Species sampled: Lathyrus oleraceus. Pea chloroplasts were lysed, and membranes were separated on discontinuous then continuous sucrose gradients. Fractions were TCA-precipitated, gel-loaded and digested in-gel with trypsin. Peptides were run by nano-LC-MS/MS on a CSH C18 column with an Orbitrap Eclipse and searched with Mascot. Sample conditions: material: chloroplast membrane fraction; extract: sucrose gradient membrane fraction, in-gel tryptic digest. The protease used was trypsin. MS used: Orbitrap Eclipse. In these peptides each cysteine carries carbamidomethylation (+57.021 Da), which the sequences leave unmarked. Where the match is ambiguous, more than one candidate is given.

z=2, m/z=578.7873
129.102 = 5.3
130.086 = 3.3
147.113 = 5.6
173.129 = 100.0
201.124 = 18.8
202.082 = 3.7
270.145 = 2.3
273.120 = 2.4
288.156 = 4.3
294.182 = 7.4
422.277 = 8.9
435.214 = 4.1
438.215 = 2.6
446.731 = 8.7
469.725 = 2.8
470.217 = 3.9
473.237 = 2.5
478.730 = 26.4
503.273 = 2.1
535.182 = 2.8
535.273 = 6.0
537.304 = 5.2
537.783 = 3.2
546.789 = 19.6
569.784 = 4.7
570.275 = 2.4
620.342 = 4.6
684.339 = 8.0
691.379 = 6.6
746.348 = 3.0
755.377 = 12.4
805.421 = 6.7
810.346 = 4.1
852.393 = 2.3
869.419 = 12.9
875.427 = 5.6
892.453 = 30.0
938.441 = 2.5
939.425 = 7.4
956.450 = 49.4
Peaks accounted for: 147.11 y1, 294.18 y2, 422.28 y3, 537.30 y4, 684.34 y5, 755.38 y6, 869.42 y7, 435.21 y7++, 956.45 y8, 478.73 y8++, 535.27 y9++, 201.12 b2, 288.16 b3, 473.24 b5, 129.10 y1-H2O, 130.09 y1-NH3, 620.34 y5-CH4SO, 691.38 y6-CH4SO, 805.42 y7-CH4SO, 852.39 y7-NH3, 892.45 y8-CH4SO, 938.44 y8-H2O, 939.43 y8-NH3, 446.73 y8-CH4SO++, 469.73 y8-H2O++, 470.22 y8-NH3++, 503.27 y9-CH4SO++, 270.15 b3-H2O, 173.13 a2, 546.79 parent-CH4SO++, 569.78 parent-H2O++, 570.28 parent-NH3++, 202.08 internal SN, 273.12 internal SNA
Proposed peptide: SLSNAM[Oxidation]DKFK
Confidence in the match: 99%
Modifications: oxidation on M6; Theoretical neutral mass: 1155.5594 Da; Mass error: +0.6 ppm; Intensity explained: 95%; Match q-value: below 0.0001; Organism: Pisum sativum